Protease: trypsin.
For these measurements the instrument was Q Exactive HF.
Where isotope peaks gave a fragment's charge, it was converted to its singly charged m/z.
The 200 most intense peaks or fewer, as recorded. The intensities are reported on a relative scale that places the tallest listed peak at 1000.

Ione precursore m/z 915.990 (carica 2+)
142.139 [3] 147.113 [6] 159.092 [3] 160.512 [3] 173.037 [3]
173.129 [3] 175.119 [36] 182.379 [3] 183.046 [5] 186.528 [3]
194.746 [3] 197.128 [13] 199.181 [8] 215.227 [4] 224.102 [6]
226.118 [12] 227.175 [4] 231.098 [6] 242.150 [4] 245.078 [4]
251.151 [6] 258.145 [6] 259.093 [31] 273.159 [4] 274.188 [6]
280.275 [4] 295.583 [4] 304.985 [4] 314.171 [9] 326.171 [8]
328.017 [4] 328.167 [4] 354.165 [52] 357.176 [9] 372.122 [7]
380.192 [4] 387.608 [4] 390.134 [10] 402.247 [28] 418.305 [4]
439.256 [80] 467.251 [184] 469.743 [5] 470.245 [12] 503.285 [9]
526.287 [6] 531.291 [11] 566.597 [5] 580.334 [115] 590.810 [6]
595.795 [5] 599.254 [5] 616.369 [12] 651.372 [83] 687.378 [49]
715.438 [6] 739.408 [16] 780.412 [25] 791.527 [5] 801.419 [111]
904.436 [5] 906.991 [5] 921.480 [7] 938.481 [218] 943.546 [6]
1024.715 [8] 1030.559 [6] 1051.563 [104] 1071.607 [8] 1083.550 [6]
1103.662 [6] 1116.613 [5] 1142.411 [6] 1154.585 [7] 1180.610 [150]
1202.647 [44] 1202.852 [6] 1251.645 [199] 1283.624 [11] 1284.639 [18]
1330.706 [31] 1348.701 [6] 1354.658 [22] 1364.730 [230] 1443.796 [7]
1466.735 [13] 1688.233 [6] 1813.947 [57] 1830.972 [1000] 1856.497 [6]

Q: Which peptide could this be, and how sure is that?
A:
1. [Gln->pyro-Glu]-QELILAEIHNGVEQVR - firm

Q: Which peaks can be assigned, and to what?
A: 175.119 (y1) | 199.181 (int. LI-CO) | 227.175 (int. LI) | 251.151 (int. IH) | 274.188 (y2) | 314.171 (int. LAE) | 326.171 (a3) | 354.165 (b3) | 357.176 (int. VEQ) | 380.192 (int. EIH) | 402.247 (y3) | 439.256 (a4) | 467.251 (b4) | 469.743 (y8^2) | 526.287 (y9^2) | 531.291 (y4) | 580.334 (b5) | 590.810 (y10^2) | 651.372 (b6) | 687.378 (y6) | 739.408 (y13^2) | 780.412 (b7) | 801.419 (y7) | 906.991 (prec-H2O^2) | 938.481 (y8) | 1030.559 (b9) | 1051.563 (y9) | 1180.610 (y10) | 1251.645 (y11) | 1364.730 (y12) | 1830.972 (prec)

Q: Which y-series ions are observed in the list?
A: y1, y2, y3, y4, y6, y7, y8, y9, y10, y11, y12 and y13.